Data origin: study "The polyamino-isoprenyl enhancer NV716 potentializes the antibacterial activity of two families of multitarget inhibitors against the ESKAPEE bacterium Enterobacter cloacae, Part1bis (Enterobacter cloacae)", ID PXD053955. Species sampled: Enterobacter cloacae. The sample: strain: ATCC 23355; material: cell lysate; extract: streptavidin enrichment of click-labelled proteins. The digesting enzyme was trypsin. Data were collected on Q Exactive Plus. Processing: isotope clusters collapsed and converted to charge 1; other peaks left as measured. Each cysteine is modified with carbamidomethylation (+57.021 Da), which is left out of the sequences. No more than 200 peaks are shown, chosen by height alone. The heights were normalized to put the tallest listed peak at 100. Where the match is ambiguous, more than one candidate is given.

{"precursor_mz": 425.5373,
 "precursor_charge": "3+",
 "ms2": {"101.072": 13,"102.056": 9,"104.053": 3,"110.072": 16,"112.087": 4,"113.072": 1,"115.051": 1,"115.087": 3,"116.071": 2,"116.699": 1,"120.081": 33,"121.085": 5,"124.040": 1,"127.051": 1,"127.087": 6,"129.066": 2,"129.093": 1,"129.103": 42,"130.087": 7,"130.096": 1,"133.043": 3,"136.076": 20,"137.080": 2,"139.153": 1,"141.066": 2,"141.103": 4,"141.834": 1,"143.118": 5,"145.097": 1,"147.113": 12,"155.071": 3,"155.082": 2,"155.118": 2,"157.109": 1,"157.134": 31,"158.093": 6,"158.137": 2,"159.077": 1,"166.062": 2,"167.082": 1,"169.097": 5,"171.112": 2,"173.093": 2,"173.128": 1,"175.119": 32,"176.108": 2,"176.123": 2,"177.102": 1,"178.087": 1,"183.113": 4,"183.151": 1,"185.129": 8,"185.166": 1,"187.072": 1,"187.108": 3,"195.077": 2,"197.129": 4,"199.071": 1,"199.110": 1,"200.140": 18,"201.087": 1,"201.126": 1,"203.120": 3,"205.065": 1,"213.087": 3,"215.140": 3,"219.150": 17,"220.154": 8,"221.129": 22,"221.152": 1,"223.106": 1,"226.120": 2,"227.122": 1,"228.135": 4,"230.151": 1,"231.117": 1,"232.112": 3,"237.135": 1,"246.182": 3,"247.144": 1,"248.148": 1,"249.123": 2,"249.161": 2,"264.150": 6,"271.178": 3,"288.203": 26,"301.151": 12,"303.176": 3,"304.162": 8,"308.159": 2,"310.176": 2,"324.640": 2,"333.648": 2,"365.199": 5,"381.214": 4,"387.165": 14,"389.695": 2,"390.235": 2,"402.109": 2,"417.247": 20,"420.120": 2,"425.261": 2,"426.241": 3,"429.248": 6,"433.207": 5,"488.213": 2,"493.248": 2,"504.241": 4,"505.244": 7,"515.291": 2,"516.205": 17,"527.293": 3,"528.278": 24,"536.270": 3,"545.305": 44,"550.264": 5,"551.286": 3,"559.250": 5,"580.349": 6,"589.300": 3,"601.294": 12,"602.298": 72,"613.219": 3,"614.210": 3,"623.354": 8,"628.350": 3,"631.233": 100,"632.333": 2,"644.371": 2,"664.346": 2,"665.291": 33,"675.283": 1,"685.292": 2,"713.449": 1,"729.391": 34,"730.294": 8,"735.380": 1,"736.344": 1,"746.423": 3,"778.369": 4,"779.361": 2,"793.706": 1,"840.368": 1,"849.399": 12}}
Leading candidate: RDDEDVQEIR [99%]
PTMs: none
Formula: C50H83N17O22
Monoisotopic mass: 1273.5899 Da
Precursor mass error: +0.2 ppm
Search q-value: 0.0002
Source protein: RNA helicase (hrpA, A0A7H8UH52)
Protein positions: 1256-1265
Observed mass: 1273.590 Da
Order not shown by the fragments: R1-D3
Peak annotations:
y1: 175.119
y2: 288.203
y3: 417.247
y4: 545.305
y5: 644.371
b3: 387.165
b4: 516.205
b5: 631.233
y1-H2O: 157.109
y1-NH3: 158.093
y2-NH3: 271.178
y4-H2O: 527.293
y4-NH3: 528.278
y4-H2O++: 264.150
b5-H2O: 613.219
b5-NH3: 614.210
a4: 488.213
imm Q: 101.072
imm E: 102.056
imm R-NH3: 112.087
y1 iso1: 176.123